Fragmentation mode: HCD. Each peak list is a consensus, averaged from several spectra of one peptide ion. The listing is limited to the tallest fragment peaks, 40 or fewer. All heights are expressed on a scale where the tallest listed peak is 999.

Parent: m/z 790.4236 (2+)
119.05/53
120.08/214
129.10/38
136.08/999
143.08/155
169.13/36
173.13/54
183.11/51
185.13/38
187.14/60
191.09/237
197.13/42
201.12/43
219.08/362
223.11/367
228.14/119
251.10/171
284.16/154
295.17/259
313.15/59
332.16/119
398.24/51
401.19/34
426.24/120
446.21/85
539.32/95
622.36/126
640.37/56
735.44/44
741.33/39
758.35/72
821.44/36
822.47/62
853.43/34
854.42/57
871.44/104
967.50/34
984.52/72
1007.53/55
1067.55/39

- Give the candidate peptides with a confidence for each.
  SMLNPGSALLTLSYL, 99%

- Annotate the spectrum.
  295.17,y2+
219.08,b2+
332.16,b3+
446.21,b4+
758.35,b8+
871.44,b9+
984.52,b10+
741.33,b8-NH3+
853.43,b9-H2O+
854.42,b9-NH3+
967.50,b10-NH3+
1067.55,b11-H2O+
191.09,a2+
173.13,int. LS-CO
183.11,int. LS-H2O
185.13,int. AL
201.12,int. LS
223.11,int. SY-CO
228.14,int. LN
251.10,int. SY
313.15,int. PGSA
426.24,int. PGSAL
539.32,int. PGSALL
136.08,immonium Y